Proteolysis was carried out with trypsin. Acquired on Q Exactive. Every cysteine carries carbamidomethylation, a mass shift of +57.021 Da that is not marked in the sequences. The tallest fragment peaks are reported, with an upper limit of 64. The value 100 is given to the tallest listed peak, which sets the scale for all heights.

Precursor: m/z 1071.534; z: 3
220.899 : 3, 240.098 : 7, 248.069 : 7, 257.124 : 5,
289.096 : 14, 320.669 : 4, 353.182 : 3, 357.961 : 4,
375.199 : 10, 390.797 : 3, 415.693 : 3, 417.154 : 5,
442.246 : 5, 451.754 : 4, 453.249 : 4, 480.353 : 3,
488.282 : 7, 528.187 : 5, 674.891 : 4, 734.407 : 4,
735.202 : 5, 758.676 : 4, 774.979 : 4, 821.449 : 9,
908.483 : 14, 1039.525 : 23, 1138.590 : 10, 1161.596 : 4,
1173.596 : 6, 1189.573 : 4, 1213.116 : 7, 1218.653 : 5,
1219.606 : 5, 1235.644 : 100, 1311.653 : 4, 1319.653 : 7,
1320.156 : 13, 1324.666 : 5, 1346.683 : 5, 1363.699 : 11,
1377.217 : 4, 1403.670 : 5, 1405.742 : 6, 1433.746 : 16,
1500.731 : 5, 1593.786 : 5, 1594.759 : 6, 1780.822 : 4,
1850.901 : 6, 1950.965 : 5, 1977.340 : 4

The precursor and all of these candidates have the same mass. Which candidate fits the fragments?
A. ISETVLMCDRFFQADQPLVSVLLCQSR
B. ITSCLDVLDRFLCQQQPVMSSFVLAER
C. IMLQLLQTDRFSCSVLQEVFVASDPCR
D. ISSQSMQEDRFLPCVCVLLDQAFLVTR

Option: B; peptide: ITSCLDVLDRFLCQQQPVMSSFVLAER.

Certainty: 99%
Peak labels: 375.199 [y3+]; 488.282 [y4+]; 821.449 [y7+]; 908.483 [y8+]; 1039.525 [y9+]; 1138.590 [y10+]; 1235.644 [y11+]; 1363.699 [y12+]; 1319.653 [y22++]; 1173.596 [b10+]; 1433.746 [b12+]; 1593.786 [b13+]; 1346.683 [y12-NH3+]; 1405.742 [a12+]; 248.069 [internal SC]; 257.124 [internal QQ]; 289.096 [internal CQ]; 417.154 [internal CQQ]; 453.249 [internal QQPV]; 1320.156 [y22++ isotope]